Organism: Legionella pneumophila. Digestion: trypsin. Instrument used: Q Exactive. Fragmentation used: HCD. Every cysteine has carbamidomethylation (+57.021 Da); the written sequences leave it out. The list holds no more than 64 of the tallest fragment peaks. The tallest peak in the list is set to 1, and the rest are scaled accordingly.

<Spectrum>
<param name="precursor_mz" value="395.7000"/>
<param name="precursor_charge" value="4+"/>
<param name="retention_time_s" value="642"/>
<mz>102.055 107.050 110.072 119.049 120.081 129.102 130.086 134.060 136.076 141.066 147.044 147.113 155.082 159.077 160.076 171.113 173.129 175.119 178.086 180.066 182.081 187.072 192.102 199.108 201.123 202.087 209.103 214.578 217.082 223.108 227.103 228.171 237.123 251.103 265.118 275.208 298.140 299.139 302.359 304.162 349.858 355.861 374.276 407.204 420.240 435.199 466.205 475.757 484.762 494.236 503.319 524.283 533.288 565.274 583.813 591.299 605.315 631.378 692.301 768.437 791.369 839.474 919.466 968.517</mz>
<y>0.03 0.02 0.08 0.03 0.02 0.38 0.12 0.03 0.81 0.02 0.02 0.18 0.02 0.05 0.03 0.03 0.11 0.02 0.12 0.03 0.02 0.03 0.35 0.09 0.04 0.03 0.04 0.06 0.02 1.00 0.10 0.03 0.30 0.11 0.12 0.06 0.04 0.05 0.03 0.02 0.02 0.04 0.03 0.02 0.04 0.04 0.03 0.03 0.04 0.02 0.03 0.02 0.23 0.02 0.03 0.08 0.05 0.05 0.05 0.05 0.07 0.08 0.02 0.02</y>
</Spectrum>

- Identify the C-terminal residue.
  It is lysine (K).

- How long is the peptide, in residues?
  Residues: 13.

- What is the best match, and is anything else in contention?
  SYYTPEAHQEVKK - 0.99

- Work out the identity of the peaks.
  147.113,y1
275.208,y2
374.276,y3
503.319,y4
631.378,y5
768.437,y6
839.474,y7
420.240,y7++
968.517,y8
484.762,y8++
533.288,y9++
355.861,y9+++
583.813,y10++
251.103,b2
129.102,y1-H2O
130.086,y1-NH3
475.757,y8-H2O++
524.283,y9-H2O++
466.205,b8-H2O++
223.108,a2
171.113,internal TP-CO
199.108,internal TP
209.103,internal AH
227.103,internal PE
228.171,internal VK
237.123,internal YT-CO
265.118,internal YT
298.140,internal PEA
435.199,internal PEAH
494.236,internal HQEV
692.301,internal PEAHQE
102.055,imm E
110.072,imm H
136.076,imm Y

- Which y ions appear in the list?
  y1, y2, y3, y4, y5, y6, y7, y8, y9 and y10.

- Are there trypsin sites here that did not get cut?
  Missed after K12; count 1.